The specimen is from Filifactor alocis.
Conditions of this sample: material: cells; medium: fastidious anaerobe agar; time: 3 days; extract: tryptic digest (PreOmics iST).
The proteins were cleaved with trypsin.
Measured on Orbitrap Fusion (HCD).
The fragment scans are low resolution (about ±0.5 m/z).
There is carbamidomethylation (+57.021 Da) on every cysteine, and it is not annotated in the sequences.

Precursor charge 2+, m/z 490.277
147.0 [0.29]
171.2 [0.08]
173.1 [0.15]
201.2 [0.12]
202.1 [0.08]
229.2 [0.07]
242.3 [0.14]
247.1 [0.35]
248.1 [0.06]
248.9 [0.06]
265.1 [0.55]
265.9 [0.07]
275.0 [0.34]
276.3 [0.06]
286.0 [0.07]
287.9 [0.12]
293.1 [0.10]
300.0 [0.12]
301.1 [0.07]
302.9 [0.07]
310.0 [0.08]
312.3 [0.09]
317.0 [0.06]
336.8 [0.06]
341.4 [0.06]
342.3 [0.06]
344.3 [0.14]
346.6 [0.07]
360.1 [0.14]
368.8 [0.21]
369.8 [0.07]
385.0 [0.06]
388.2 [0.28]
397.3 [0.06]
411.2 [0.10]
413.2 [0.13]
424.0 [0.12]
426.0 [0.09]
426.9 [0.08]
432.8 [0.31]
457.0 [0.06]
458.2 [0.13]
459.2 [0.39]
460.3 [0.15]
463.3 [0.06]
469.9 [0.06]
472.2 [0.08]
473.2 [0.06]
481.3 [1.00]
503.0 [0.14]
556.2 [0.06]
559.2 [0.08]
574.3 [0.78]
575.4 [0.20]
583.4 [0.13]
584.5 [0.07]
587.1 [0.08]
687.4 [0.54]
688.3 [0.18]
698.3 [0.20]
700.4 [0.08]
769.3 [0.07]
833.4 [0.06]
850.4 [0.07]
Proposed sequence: EYLDALKK
P(correct): 99%
Modified residues: none | Share of listed intensity explained: 52% | Backbone bonds with an ion: 6 of 7 | Protein match: Co-chaperone DjlA N-terminal domain-containing protein (HMPREF0389_01556, D6GTW6) | Protein's organism: Filifactor alocis
Identified fragments: 147.0 -> y(1), 388.2 -> y(3), 459.2 -> y(4), 574.3 -> y(5), 287.9 -> y(5)²⁺, 687.4 -> y(6), 344.3 -> y(6)²⁺, 850.4 -> y(7), 293.1 -> b(2), 556.2 -> y(5)-H2O, 265.1 -> a(2), 275.0 -> y(2) or b(2)-H2O, 481.3 -> parent-H2O²⁺, 460.3 -> y(4) isotope, 575.4 -> y(5) isotope, 688.3 -> y(6) isotope